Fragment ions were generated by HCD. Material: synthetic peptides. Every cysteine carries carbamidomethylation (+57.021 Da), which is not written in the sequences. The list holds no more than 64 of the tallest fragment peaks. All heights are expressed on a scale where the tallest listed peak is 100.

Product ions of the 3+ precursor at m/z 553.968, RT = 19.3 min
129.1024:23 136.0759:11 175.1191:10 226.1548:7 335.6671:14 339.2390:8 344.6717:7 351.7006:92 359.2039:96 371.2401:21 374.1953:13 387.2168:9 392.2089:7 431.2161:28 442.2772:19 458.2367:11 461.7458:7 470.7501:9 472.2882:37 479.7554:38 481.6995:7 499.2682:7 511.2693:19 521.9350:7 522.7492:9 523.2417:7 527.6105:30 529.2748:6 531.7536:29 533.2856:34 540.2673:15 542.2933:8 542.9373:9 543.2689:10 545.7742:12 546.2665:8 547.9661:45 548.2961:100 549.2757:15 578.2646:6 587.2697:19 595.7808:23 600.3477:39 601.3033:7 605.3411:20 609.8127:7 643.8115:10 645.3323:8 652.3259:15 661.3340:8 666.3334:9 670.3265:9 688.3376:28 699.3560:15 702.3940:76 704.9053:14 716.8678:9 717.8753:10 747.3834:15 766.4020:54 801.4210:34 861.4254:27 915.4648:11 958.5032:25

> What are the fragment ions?
175.12	y1
371.24	y3
442.28	y4
605.34	y5
702.39	y6
351.70	y6 2+
661.33	y11 2+
717.88	y12 2+
766.40	y13 2+
511.27	y13 3+
226.15	b2
339.24	b3
499.27	b4
958.50	b8
479.76	b8 2+
609.81	b10 2+
645.33	b11 2+
915.46	y8-NH3
458.24	y8-NH3 2+
652.33	y11-H2O 2+
470.75	b8-H2O 2+
601.30	b10-NH3 2+
547.97	precursor-H2O 3+
548.30	precursor-NH3 3+
136.08	Y immonium

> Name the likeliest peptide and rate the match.
KPICKTTEPYAPVR
Probability: 0.99